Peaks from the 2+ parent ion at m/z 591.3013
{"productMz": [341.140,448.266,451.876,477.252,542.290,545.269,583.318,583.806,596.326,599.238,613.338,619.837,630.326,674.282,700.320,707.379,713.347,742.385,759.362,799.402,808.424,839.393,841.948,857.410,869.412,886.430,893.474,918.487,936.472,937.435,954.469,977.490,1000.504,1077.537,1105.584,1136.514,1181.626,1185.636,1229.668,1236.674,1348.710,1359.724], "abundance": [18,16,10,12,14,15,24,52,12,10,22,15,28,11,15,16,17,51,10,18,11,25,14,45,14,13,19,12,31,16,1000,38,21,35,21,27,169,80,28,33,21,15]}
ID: NIPDEYFKR
Estimated confidence: 99%
Modified residues: none
Chemical formula: C54H80N14O16
Calculated monoisotopic mass: 1180.5877 Da
Precursor error: +0.3 ppm
From protein: Lumican (LUM, P51884)
Location: 219-227
Precursor neutral mass: 1180.588 Da
Order taken from the database: N1-I2, Y6-R9
Marked peaks: 596.33 y4-NH3, 613.34 y4, 742.39 y5, 839.39 y6-H2O, 857.41 y6, 936.47 y7-H2O, 937.44 y7-NH3, 954.47 y7

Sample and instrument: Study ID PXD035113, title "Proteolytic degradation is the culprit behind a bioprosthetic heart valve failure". The analysed material came from Homo sapiens. The protease used was trypsin. Mass spectrometer: maXis.